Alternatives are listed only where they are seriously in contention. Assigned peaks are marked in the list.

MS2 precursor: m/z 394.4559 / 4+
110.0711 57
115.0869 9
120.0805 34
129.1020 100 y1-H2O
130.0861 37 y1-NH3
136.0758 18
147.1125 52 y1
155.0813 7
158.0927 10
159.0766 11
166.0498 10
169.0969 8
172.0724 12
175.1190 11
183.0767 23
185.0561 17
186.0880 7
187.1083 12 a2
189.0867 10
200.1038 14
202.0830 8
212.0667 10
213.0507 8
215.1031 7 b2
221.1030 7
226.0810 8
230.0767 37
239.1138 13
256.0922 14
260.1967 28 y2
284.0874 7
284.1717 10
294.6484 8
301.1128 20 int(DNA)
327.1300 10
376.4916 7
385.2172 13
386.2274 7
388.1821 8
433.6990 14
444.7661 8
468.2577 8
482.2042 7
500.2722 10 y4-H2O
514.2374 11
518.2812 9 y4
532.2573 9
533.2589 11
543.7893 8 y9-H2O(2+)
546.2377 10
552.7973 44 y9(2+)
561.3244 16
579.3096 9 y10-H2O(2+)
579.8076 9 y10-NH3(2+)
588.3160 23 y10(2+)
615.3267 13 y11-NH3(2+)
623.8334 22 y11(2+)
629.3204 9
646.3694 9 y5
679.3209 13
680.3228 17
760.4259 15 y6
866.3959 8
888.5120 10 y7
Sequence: VDNAASEKNKEELK
Estimated confidence: 0.99
Modified residues: none | Chemical formula: C65H111N19O26 | Theoretical neutral mass: 1573.7948 Da | Error: -0.2 ppm | Matched intensity: 43% | Backbone bonds with an ion: 10 of 13 | Residues whose order the peaks leave open: V1-D2, S6-E7

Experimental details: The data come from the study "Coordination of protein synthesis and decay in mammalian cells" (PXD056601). The biological material was derived from Mus musculus. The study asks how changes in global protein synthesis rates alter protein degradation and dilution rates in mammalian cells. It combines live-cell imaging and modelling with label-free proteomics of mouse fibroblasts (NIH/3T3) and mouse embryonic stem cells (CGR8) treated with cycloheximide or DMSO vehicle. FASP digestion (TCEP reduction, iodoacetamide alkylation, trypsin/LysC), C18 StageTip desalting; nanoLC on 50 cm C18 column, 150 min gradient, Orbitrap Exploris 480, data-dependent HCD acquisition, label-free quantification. Digestion enzyme: trypsin. Spectra were recorded on Orbitrap Exploris 480 using HCD fragmentation.